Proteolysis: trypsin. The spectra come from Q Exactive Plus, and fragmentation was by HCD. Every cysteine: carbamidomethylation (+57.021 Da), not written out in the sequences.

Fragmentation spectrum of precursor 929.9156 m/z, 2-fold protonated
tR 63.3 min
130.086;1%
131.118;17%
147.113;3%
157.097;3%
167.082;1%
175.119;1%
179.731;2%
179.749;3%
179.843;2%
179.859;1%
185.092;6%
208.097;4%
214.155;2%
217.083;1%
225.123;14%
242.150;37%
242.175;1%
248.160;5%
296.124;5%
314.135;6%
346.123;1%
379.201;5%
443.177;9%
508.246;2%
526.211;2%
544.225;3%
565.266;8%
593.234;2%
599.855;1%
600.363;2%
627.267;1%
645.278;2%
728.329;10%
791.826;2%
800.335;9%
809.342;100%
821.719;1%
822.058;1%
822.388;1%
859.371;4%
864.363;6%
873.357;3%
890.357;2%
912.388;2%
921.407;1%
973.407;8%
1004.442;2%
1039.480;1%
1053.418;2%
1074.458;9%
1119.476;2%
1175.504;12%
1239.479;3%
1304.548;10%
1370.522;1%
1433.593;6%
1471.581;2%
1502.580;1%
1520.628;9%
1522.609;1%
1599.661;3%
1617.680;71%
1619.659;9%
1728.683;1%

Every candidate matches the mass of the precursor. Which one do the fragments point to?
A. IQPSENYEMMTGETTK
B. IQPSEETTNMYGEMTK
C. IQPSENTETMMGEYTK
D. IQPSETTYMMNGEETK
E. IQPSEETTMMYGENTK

Result: B, IQPSEETTNMYGEMTK. Matched b and y ions by option: 9 for A, 16 for B, 11 for C, 9 for D and 12 for E.

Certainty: 0.99
What each peak is: 130.086 is y1-NH3; 147.113 is y1; 157.097 is internal-PS-CO; 167.082 is internal-PS-H2O; 185.092 is internal-PS; 214.155 is a2; 217.083 is internal-SE; 225.123 is b2-NH3; 242.150 is b2; 248.160 is y2; 296.124 is internal-PSE-H2O; 314.135 is internal-PSE; 346.123 is internal-SEE; 379.201 is y3; 443.177 is internal-PSEE; 508.246 is y4; 544.225 is internal-PSEET; 565.266 is y5; 728.329 is y6; 800.335 is y14-H2O²⁺; 809.342 is y14²⁺; 859.371 is y7; 864.363 is y15-H2O²⁺; 921.407 is parent-NH3²⁺; 973.407 is y8; 1074.458 is y9; 1175.504 is y10; 1304.548 is y11; 1433.593 is y12; 1520.628 is y13; 1599.661 is y14-H2O; 1617.680 is y14